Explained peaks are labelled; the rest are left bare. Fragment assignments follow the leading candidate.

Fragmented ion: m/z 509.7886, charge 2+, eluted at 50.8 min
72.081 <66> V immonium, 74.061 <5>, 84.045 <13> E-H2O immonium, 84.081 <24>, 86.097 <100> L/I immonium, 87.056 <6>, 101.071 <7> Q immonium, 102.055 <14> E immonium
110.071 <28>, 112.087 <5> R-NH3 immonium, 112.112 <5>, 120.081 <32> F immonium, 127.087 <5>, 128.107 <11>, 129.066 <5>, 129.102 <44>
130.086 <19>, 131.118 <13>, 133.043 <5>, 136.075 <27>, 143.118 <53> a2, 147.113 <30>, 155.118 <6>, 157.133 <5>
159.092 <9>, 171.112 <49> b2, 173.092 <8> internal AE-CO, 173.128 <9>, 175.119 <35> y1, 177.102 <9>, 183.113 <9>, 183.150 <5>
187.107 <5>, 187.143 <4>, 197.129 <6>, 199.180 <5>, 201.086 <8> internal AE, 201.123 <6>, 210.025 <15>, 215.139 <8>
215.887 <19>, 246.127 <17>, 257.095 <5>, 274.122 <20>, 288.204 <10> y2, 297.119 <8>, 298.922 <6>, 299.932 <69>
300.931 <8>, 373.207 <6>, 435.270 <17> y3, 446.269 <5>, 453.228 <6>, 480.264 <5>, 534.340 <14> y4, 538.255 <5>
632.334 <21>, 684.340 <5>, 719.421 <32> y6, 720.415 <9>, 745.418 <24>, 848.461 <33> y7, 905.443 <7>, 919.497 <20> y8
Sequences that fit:
  VAEGQVFLR, probability 99%
Modified residues: none
Elemental formula: C46H75N13O13
Calculated monoisotopic mass: 1017.5607 Da
Mass error: +1.9 ppm
Intensity explained: 47%
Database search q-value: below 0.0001
Species: Mus musculus

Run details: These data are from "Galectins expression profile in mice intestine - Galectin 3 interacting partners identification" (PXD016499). The sample analysed here came from Mus musculus. Sample details: strain: C57BL/6; material: jejunum enterocytes. Digested with trypsin. Fragmentation by HCD.